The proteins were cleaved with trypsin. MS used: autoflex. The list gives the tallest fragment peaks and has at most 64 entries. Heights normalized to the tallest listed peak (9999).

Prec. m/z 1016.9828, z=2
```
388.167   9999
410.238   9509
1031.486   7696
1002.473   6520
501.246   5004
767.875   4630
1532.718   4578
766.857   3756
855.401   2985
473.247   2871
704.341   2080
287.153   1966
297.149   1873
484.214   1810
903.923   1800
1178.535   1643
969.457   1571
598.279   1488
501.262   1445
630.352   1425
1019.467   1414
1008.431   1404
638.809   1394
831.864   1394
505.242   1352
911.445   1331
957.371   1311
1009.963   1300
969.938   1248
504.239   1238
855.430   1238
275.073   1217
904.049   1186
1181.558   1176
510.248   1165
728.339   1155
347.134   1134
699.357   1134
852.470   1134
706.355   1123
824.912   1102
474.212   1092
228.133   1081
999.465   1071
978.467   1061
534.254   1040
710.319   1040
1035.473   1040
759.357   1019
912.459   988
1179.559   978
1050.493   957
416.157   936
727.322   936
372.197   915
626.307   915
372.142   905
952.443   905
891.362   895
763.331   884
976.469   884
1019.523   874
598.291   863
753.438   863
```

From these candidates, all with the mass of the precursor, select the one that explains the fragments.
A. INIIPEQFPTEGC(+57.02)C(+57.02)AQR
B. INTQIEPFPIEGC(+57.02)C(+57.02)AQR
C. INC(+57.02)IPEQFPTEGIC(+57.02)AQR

Option C: INC(+57.02)IPEQFPTEGIC(+57.02)AQR. The matched b and y ions number 2 for A, 3 for B and 11 for C.

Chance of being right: 99%
Fragment ions: y4 (534.25) | y6 (704.34) | y9 (1031.49) | y13 (1532.72) | y13++ (766.86) | b2 (228.13) | b3 (388.17) | b4 (501.25) | b5 (598.29) | b7 (855.40) | b8 (1002.47) | b4-NH3 (484.21) | b6-NH3 (710.32)